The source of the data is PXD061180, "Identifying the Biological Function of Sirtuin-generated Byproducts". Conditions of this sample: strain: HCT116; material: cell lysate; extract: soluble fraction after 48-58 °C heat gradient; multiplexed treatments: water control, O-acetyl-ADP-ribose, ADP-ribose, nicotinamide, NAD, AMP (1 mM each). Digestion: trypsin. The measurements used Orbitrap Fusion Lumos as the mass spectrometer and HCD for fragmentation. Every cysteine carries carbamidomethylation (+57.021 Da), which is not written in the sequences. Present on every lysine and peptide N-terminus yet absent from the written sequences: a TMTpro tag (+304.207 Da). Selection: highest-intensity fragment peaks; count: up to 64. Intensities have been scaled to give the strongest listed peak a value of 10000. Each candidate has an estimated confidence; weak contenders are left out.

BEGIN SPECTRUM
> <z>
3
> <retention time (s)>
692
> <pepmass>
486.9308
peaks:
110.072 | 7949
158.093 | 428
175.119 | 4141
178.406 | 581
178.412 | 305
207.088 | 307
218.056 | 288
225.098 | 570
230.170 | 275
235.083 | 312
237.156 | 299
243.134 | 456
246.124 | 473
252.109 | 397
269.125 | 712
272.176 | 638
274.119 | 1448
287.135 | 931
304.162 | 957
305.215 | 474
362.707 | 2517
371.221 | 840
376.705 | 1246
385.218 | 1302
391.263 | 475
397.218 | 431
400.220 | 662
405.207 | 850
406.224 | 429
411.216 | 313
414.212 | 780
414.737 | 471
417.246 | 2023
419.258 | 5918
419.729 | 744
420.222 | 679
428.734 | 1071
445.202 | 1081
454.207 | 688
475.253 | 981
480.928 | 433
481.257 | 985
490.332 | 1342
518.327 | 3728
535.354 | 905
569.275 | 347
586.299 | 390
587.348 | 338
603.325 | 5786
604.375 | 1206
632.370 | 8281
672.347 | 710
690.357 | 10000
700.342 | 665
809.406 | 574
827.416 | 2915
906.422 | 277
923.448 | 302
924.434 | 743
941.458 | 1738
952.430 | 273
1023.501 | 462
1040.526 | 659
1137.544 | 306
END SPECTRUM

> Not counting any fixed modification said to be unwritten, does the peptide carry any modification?
Nope.

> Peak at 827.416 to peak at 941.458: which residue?
Observed 114.042, residue mass 114.043, matched to asparagine (N).

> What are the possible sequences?
NVNHSWIER - secure, 99%

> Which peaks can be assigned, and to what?
immonium H at 110.072, y1-NH3 at 158.093, y1 at 175.119, internal HS-H2O at 207.088, internal HS at 225.098, internal IE at 243.134, internal SW-CO at 246.124, internal NH at 252.109, internal SW at 274.119, y2-NH3 at 287.135, y2 at 304.162, cleaved tag at 305.215, b4-NH3 2+ at 376.705, b4 2+ at 385.218, a1 at 391.263, y3-NH3 at 400.220, y6-H2O 2+ at 405.207, y6 2+ at 414.212, y3 at 417.246, b1 at 419.258, b5-H2O 2+ at 419.729, b5-NH3 2+ at 420.222, b5 2+ at 428.734, parent-H2O 3+ at 480.928, parent-NH3 3+ at 481.257, a2 at 490.332, b2 at 518.327, y4-NH3 at 586.299, y4 at 603.325, a3 at 604.375, b3 at 632.370, y5-H2O at 672.347, y5 at 690.357, y6-H2O at 809.406, y6 at 827.416, y7-H2O at 923.448, y7-NH3 at 924.434, y7 at 941.458, y8-NH3 at 1023.501, y8 at 1040.526

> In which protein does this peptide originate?
La-related protein 7 (LARP7, Q4G0J3), residues 135 to 143.